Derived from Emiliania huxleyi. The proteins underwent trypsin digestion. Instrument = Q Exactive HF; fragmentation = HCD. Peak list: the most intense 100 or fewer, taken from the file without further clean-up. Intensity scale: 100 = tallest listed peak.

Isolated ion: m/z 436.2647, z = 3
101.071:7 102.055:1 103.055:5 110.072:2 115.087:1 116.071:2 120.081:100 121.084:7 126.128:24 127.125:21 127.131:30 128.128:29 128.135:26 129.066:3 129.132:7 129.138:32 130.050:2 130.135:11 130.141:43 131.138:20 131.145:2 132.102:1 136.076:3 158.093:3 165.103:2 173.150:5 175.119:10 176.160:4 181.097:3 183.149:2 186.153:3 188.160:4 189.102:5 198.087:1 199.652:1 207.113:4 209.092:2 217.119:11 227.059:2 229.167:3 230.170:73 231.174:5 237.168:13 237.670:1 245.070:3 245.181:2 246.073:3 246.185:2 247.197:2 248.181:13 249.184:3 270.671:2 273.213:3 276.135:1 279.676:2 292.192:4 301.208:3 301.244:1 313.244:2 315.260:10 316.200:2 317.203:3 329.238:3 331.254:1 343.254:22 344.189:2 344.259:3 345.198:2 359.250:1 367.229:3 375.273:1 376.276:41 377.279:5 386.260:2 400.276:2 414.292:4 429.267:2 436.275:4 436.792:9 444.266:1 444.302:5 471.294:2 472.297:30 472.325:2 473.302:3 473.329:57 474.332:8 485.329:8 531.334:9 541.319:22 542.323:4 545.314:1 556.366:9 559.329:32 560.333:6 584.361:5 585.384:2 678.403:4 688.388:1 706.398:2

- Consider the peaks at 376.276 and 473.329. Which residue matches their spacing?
  The peaks are 97.053 apart, matching proline (P) with residue mass 97.053.

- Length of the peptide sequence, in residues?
  The peptide has 7 residues.

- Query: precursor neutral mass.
  In daltons, 1305.772, from (m/z − 1.00728) × 3.

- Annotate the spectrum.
    101.071 imm. Q
  102.055 imm. E
  120.081 imm. F
  121.084 imm. F 13C
  126.128 tag reporter
  127.125 tag reporter
  127.131 tag reporter
  128.128 tag reporter
  128.135 tag reporter
  129.132 tag reporter
  129.138 tag reporter
  130.135 tag reporter
  130.141 tag reporter
  131.138 tag reporter
  131.145 tag reporter
  230.170 intact tag
  231.174 intact tag 13C
  237.168 y2^2+
  237.670 y2^2+ 13C
  276.135 internal-FQ
  315.260 a1
  343.254 b1
  344.259 b1 13C
  359.250 y1-NH3
  376.276 y1
  377.279 y1 13C
  444.302 a2
  472.297 b2
  473.302 b2 13C
  473.329 y2
  474.332 y2 13C
  531.334 a3
  541.319 b3-H2O
  542.323 b3-H2O 13C
  559.329 b3
  560.333 b3 13C
  584.361 y3-NH3
  678.403 a4
  688.388 b4-H2O
  706.398 b4

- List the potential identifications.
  {"[+229.1629]-LESFQPK[+229.1629]": "very high, 98%"}

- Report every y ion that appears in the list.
  y1 and y2.

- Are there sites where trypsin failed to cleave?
  None were missed.

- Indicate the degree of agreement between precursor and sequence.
  Compared with the calculated m/z (436.2639), the error amounts to +1.9 ppm.

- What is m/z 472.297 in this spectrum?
  The ion b2 gives the peak at m/z 472.297; it corresponds to the first 2 residues (LE), charge 1+.